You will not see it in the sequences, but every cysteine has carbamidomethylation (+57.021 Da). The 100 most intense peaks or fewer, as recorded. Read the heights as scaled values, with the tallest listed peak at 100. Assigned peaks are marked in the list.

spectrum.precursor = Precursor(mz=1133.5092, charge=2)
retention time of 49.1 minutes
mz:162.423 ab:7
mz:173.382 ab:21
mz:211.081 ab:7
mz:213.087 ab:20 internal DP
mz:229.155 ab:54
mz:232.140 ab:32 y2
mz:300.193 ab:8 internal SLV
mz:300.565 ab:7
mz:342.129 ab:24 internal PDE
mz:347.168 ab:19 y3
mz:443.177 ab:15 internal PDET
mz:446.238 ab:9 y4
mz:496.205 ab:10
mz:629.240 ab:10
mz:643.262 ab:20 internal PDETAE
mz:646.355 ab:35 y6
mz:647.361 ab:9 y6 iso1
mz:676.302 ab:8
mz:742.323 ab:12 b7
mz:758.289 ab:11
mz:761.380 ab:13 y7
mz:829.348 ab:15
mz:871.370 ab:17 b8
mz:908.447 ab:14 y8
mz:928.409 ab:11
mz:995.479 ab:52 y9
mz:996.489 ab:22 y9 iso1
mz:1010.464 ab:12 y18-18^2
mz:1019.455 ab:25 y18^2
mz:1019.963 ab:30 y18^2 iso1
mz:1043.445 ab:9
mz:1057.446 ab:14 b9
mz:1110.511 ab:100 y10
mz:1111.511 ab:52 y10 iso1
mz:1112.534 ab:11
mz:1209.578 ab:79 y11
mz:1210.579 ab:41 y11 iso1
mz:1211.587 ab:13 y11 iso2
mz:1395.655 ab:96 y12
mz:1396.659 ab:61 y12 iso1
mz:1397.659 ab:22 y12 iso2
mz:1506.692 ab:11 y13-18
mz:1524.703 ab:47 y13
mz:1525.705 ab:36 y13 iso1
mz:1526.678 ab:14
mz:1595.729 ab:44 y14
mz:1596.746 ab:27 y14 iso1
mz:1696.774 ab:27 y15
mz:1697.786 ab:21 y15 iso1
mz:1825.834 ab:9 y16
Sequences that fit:
  IDPDETAEWVDSFDSLVDGR, 99%
PTMs: none | Elemental formula: C98H144N24O38 | Theoretical neutral mass: 2265.0073 Da | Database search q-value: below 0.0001 | From protein: Pyruvate dehydrogenase E1 component (aceE, A0A0D8FY29) | Protein positions: 63-82 | Termini: one end was not made by the enzyme | Order not fixed by the main ion series: I1-D2, P3-D4, S15-L16, G19-R20

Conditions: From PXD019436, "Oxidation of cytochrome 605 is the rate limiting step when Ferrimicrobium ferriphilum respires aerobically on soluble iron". The origin of the sample is Ferrimicrobium acidiphilum DSM 19497. Conditions of this sample: strain: DSM 19497; material: cells. Enzymatic digestion was performed using trypsin. For these measurements the instrument was Orbitrap Fusion and fragmentation was done by HCD.